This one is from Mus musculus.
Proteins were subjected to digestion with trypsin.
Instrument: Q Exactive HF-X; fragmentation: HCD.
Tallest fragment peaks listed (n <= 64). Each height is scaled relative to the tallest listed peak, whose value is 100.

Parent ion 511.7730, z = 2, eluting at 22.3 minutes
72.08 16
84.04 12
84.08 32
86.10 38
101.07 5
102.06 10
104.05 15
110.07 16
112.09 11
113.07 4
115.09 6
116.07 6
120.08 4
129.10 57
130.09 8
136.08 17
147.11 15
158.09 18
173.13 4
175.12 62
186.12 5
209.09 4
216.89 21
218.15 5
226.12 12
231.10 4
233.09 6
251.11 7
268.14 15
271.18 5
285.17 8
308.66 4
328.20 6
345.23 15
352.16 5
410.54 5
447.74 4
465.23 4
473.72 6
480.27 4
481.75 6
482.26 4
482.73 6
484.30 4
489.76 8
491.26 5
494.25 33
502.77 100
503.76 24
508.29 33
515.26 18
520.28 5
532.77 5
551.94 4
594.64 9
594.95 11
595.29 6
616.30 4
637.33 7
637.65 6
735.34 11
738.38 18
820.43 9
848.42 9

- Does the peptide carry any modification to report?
  No, there is none to report.

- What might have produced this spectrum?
  QRTEYGLR (confidence 0.99)

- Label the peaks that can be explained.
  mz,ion
175.12,y1 +R
345.23,y3 +GL
508.29,y4 +Y
637.33,y5 +E
738.38,y6 +T
447.74,y7^2 +R
285.17,b2 +QR
515.26,b4 +TE
735.34,b6 +YG
848.42,b7 +L
158.09,y1-NH3
271.18,y2-NH3
328.20,y3-NH3
491.26,y4-NH3
268.14,b2-NH3
101.07,a1
820.43,a7
502.77,parent-H2O^2
231.10,TE internal
84.04,Imm-E-H2O
86.10,Imm-L/I
102.06,Imm-E
112.09,Imm-R-NH3
136.08,Imm-Y

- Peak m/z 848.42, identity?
  What appears at m/z 848.42 is b7, namely the first 7 residues (QRTEYGL), charge 1+.

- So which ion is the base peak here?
  The signal at m/z 502.77 is annotated parent-H2O^2: the whole peptide after loss of water.

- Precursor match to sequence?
  Theory gives m/z 511.7725; the error is then +0.9 ppm.

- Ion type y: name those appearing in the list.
  y1, y3, y4, y5, y6 and y7.